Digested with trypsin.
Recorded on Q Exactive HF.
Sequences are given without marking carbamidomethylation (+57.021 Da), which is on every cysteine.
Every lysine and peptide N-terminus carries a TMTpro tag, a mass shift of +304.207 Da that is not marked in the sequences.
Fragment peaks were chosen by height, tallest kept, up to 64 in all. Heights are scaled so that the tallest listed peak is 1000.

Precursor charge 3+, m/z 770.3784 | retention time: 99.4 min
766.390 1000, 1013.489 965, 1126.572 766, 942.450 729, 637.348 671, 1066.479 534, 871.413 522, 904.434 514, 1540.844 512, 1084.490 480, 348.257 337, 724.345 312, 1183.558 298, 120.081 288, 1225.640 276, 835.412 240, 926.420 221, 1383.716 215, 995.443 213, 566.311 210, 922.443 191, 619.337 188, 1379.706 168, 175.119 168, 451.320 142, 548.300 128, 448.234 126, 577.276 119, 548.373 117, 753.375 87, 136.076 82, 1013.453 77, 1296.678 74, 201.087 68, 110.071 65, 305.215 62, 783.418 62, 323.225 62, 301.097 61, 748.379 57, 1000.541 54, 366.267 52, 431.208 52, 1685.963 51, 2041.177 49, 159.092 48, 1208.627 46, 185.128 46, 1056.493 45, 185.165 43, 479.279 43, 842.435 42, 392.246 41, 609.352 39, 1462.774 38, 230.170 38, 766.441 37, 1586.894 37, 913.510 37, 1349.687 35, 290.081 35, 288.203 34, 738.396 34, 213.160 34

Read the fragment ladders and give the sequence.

The 3+ precursor at m/z 770.3784 corresponds to a neutral mass of 2308.113 Da.

Take water plus a proton (19.018) as the start and read the y series from the C-terminus:
y1 175.119: +156.101 = R
y2 288.203: +113.084 = L/I
y3 448.234: +160.031 = C(+57.02)
y4 577.276: +129.042 = E
y5 724.345: +147.069 = F
y6 871.413: +147.068 = F
y7 942.450: +71.037 = A
y8 1013.489: +71.039 = A
y9 1126.572: +113.083 = L/I
y10 1225.640: +99.068 = V
y11 1296.678: +71.038 = A
y12 1383.716: +87.038 = S
Going from the last y ion to the whole peptide (MH+): 925.40 = unidentified residues

Series: b; read from: N-terminus; start: a proton (1.007):
b1 392.246: +391.239 = S with the terminal +304.21
b2 479.279: +87.033 = S
b3 566.311: +87.032 = S
b4 637.348: +71.037 = A
b5 766.390: +129.042 = E
b6 926.420: +160.030 = C(+57.02)
b7 1013.453: +87.033 = S
b8 1084.490: +71.037 = A
b9 1183.558: +99.068 = V

The matching sequence is SSSAECSAVIAAFFECLR, which has a calculated mass of 2308.115 Da. Note that the steps do not separate L from I.

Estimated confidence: 0.99
Peak annotations: 175.119 [y1], 288.203 [y2], 448.234 [y3], 577.276 [y4], 724.345 [y5], 871.413 [y6], 942.450 [y7], 1013.489 [y8], 1126.572 [y9], 1225.640 [y10], 1296.678 [y11], 1383.716 [y12], 392.246 [b1], 479.279 [b2], 566.311 [b3], 637.348 [b4], 766.390 [b5], 926.420 [b6], 1013.453 [b7], 1084.490 [b8], 1183.558 [b9], 431.208 [y3-NH3], 548.300 [b3-H2O], 619.337 [b4-H2O], 748.379 [b5-H2O], 995.443 [b7-H2O], 1066.479 [b8-H2O], 609.352 [a4], 738.396 [a5], 1056.493 [a8], 185.128 [internal IA], 185.165 [internal VI-CO], 201.087 [internal AE], 213.160 [internal VI], 290.081 [internal EC], 120.081 [immonium F], 305.215 [cleaved tag]